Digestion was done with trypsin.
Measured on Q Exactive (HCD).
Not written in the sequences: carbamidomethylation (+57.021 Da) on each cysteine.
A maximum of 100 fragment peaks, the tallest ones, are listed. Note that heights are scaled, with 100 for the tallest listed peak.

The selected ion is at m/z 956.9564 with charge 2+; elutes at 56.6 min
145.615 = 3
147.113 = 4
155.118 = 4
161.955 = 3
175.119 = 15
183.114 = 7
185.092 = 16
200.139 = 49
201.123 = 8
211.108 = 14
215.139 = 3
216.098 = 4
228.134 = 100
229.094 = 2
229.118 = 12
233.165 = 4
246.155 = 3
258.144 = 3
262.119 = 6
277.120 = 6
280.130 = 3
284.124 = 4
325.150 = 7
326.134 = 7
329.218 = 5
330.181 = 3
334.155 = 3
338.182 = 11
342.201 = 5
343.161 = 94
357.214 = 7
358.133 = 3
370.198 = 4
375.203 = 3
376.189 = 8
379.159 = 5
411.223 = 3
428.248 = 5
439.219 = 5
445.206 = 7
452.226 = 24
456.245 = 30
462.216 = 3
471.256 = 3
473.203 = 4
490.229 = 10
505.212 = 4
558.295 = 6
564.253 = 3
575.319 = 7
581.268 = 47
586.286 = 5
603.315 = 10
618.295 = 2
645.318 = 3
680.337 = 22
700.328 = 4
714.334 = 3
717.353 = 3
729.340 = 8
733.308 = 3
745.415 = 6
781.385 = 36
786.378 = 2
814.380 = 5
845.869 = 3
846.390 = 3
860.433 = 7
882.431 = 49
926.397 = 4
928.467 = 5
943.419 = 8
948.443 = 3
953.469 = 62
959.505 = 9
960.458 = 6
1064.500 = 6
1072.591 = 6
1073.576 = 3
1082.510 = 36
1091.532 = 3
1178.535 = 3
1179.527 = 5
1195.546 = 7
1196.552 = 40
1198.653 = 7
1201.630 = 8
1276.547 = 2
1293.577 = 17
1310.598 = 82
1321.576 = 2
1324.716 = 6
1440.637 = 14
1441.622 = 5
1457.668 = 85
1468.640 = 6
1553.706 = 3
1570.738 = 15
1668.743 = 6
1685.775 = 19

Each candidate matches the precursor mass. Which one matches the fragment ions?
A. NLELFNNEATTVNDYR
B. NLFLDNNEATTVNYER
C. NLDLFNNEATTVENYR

C fits best. Matches among the b and y ions: 4 for A, 15 for B and 20 for C.

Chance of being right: 99%
Identified fragments: 175.119 y1, 183.114 internal-TV-H2O, 200.139 a2, 201.123 internal-TV, 211.108 b2-NH3, 228.134 b2, 229.094 internal-NN, 229.118 internal-LD, 262.119 internal-FN, 325.150 b3-H2O, 326.134 b3-NH3, 338.182 y2, 342.201 internal-LDL, 343.161 b3, 358.133 internal-NNE, 375.203 internal-LFN, 376.189 internal-DLF, 428.248 a4, 439.219 b4-NH3, 452.226 y3, 456.245 b4, 490.229 internal-DLFN, 575.319 a5, 581.268 y4, 586.286 b5-NH3, 603.315 b5, 680.337 y5, 700.328 b6-NH3, 717.353 b6, 729.340 y12^2, 781.385 y6, 814.380 b7-NH3, 882.431 y7, 943.419 b8-NH3, 948.443 precursor-NH3^2, 953.469 y8, 1064.500 y9-H2O, 1082.510 y9, 1178.535 y10-H2O, 1179.527 y10-NH3, 1196.552 y10, 1293.577 y11-NH3, 1310.598 y11, 1440.637 y12-NH3, 1457.668 y12, 1570.738 y13, 1668.743 y14-NH3, 1685.775 y14